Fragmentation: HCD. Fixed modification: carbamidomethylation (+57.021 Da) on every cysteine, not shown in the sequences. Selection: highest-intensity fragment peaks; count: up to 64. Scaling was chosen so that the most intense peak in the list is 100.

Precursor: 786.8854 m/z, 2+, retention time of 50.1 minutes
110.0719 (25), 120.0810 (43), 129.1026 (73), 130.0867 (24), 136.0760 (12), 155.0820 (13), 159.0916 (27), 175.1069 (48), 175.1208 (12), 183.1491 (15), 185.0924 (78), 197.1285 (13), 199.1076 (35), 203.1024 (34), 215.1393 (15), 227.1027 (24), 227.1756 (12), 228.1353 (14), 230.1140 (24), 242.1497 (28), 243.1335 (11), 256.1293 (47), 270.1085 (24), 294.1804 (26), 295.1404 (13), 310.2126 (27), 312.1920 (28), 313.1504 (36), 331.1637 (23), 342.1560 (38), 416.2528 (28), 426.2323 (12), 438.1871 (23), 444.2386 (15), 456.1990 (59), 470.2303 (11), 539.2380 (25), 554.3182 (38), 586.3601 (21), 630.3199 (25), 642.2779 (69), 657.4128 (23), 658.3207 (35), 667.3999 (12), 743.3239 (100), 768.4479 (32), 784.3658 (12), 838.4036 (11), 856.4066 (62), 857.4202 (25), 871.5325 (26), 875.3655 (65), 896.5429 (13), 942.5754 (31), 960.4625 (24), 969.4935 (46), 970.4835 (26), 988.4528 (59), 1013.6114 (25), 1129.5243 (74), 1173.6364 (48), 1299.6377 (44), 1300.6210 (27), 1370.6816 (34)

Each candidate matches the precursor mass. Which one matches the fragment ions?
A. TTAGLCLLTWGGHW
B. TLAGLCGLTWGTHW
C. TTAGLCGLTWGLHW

Answer: A

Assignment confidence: confident, 99%
Labelled peaks:
110.0719	immonium H
159.0916	immonium W
175.1069	a2
185.0924	b2-H2O
197.1285	int(LT-H2O)
203.1024	b2
215.1393	int(LT)
227.1756	int(LL)
230.1140	int(TAG)
242.1497	int(AGL)
256.1293	b3-H2O
313.1504	b4-H2O
331.1637	b4
342.1560	y2
426.2323	b5-H2O
438.1871	y4-H2O
456.1990	y4
642.2779	y5
743.3239	y6
838.4036	y7-H2O
856.4066	y7
969.4935	y8
1129.5243	y9
1299.6377	y11